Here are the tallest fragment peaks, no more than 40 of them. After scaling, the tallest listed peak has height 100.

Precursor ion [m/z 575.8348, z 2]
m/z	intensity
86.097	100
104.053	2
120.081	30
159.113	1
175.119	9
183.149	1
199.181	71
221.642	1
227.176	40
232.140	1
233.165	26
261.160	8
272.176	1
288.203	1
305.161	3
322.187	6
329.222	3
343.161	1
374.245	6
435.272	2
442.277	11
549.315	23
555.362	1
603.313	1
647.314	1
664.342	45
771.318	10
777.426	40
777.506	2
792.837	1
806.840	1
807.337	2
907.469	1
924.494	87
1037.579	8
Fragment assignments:
ion	m/z
y1	175.119
y2	322.187
y3	435.272
y4	549.315
y5	664.342
y6	777.426
y7	924.494
y8	1037.579
b2	227.176
b3	374.245
y2-NH3	305.161
y5-NH3	647.314
y7-NH3	907.469
a2	199.181
internal LF-CO	233.165
internal LF	261.160
internal IDN	343.161
imm. L/I	86.097
imm. F	120.081
Peptide: LLFIDNIFR
How sure: 99%
Molecular formula: C56H87N13O13
Monoisotopic mass: 1149.6546 Da
Precursor mass error: +0.4 ppm
Intensity explained: 93%
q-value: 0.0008
Observed mass: 1149.655 Da
Termini: one end was not made by the enzyme

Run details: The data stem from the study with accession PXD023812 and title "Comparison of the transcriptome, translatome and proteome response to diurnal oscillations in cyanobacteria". The sample was sourced from Synechocystis sp. PCC 6803 substr. GT-I. Experimental condition: strain: PCC 6803 substrain GT-I; material: cells; medium: BG-11; setting: turbidostat photobioreactor, artificial day-night light regime, 7% CO2. The digest was prepared with trypsin. Instrument: Q Exactive HF; fragmentation: HCD.